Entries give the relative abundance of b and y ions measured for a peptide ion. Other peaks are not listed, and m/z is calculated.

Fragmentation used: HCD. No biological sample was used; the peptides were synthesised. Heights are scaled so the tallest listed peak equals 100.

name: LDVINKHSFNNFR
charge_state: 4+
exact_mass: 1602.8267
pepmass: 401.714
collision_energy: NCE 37
mass | RelativeIntensity | Ion
--- | --- | ---
175.119 | 59 | y1
229.118 | 20 | b2
322.187 | 46 | y2
328.187 | 6 | b3
426.223 | 2 | y10+++
436.230 | 29 | y3
461.220 | 27 | y7++
525.267 | 5 | y8++
550.273 | 32 | y4
582.289 | 8 | y9++
638.831 | 4 | y10++
697.342 | 34 | y5
784.374 | 100 | y6
921.433 | 59 | y7
1049.528 | 6 | y8
1163.570 | 1 | y9
END

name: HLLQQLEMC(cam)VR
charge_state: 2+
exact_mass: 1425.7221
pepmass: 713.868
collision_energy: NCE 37
mass | RelativeIntensity | Ion
--- | --- | ---
175.119 | 22 | y1
251.150 | 100 | b2
274.187 | 5 | y2
364.234 | 11 | b3
434.218 | 6 | y3
492.293 | 5 | b4
565.258 | 22 | y4
620.352 | 4 | b5
694.301 | 13 | y5
807.385 | 18 | y6
862.478 | 3 | b7
935.444 | 25 | y7
1063.502 | 37 | y8
1176.586 | 93 | y9
1289.670 | 26 | y10
END

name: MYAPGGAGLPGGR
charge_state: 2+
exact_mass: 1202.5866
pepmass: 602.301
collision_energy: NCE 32
mass | RelativeIntensity | Ion
--- | --- | ---
289.162 | 1 | y3
295.111 | 42 | b2
366.148 | 20 | b3
386.215 | 36 | y4
419.730 | 100 | y10++
455.249 | 24 | y11++
499.299 | 4 | y5
556.320 | 20 | y6
627.357 | 7 | y7
684.379 | 15 | y8
741.400 | 36 | y9
838.453 | 97 | y10
909.490 | 19 | y11
1072.553 | 4 | y12
END

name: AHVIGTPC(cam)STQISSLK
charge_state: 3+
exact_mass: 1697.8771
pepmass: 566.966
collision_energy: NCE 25
mass | RelativeIntensity | Ion
--- | --- | ---
147.113 | 7 | y1
209.103 | 17 | b2
260.197 | 3 | y2
290.166 | 2 | b6++
308.172 | 16 | b3
338.205 | 8 | y6++
338.692 | 5 | b7++
347.229 | 11 | y3
388.729 | 6 | y7++
418.708 | 5 | b8++
421.256 | 9 | b4
434.261 | 24 | y4
478.277 | 7 | b5
512.261 | 2 | y9++
512.748 | 4 | b10++
547.345 | 26 | y5
560.787 | 100 | y10++
576.777 | 4 | b11++
579.325 | 83 | b6
611.311 | 2 | y11++
675.404 | 29 | y6
676.835 | 3 | b13++
776.451 | 29 | y7
836.408 | 9 | b8
863.483 | 59 | y8
923.440 | 4 | b9
1023.514 | 14 | y9
1120.567 | 4 | y10
1152.547 | 3 | b11
END

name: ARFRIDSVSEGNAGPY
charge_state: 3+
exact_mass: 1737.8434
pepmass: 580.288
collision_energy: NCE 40
mass | RelativeIntensity | Ion
--- | --- | ---
182.081 | 44 | y1
228.146 | 3 | b2
266.161 | 3 | b4++
279.134 | 100 | y2
336.155 | 10 | y3
380.217 | 57 | b6++
423.733 | 6 | b7++
473.267 | 6 | b8++
516.783 | 9 | b9++
531.315 | 2 | b4
581.304 | 18 | b10++
609.815 | 23 | b11++
666.836 | 79 | b12++
702.355 | 9 | b13++
730.866 | 25 | b14++
759.426 | 5 | b6
END

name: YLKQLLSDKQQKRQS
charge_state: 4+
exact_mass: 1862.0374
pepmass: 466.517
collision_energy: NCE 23
mass | RelativeIntensity | Ion
--- | --- | ---
106.050 | 2 | y1
267.158 | 2 | b4++
277.155 | 7 | b2
301.510 | 6 | y7+++
323.700 | 7 | b5++
368.863 | 9 | y9+++
380.242 | 11 | b6++
405.250 | 1 | b3
406.558 | 9 | y10+++
423.758 | 1 | b7++
444.253 | 3 | y11+++
451.762 | 8 | y7++
481.271 | 3 | b8++
486.939 | 1 | y12+++
509.275 | 8 | y8++
529.637 | 36 | y13+++
533.308 | 6 | b4
552.791 | 100 | y9++
567.332 | 18 | y14+++
609.333 | 17 | y10++
646.392 | 16 | b5
665.875 | 2 | y11++
729.905 | 2 | y12++
END

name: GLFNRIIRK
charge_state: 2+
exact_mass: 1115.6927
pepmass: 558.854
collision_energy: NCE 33
mass | RelativeIntensity | Ion
--- | --- | ---
147.113 | 60 | y1
171.113 | 20 | b2
485.801 | 100 | b8++
529.382 | 40 | y4
588.325 | 40 | b5
701.409 | 40 | b6
814.493 | 60 | b7
END

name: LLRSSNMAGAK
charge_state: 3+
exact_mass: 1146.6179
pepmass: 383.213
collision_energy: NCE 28
mass | RelativeIntensity | Ion
--- | --- | ---
147.113 | 50 | y1
173.608 | 2 | y4++
218.150 | 14 | y2
227.175 | 3 | b2
239.128 | 3 | y5++
275.171 | 61 | y3
279.174 | 5 | b5++
336.195 | 5 | b6++
346.208 | 84 | y4
383.277 | 12 | b3
461.232 | 37 | y9++
470.309 | 2 | b4
477.249 | 25 | y5
517.774 | 100 | y10++
557.341 | 14 | b5
591.292 | 7 | y6
671.383 | 89 | b6
765.356 | 3 | y8
802.424 | 14 | b7
END

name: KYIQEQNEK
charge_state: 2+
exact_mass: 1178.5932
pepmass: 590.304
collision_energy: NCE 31
mass | RelativeIntensity | Ion
--- | --- | ---
147.113 | 22 | y1
276.155 | 10 | y2
292.166 | 18 | b2
390.198 | 14 | y3
405.250 | 19 | b3
518.257 | 14 | y4
526.256 | 4 | y8++
647.299 | 30 | y5
662.351 | 5 | b5
775.358 | 52 | y6
790.409 | 6 | b6
888.442 | 100 | y7
904.452 | 9 | b7
1033.495 | 14 | b8
1051.505 | 86 | y8
END

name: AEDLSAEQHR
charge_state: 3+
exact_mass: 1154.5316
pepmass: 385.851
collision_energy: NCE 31
mass | RelativeIntensity | Ion
--- | --- | ---
175.119 | 31 | y1
201.087 | 29 | b2
285.143 | 4 | y4++
312.178 | 18 | y2
316.114 | 7 | b3
320.662 | 13 | y5++
364.178 | 25 | y6++
420.720 | 5 | y7++
440.236 | 32 | y3
478.233 | 2 | y8++
569.279 | 38 | y4
640.316 | 46 | y5
727.348 | 100 | y6
840.432 | 5 | y7
END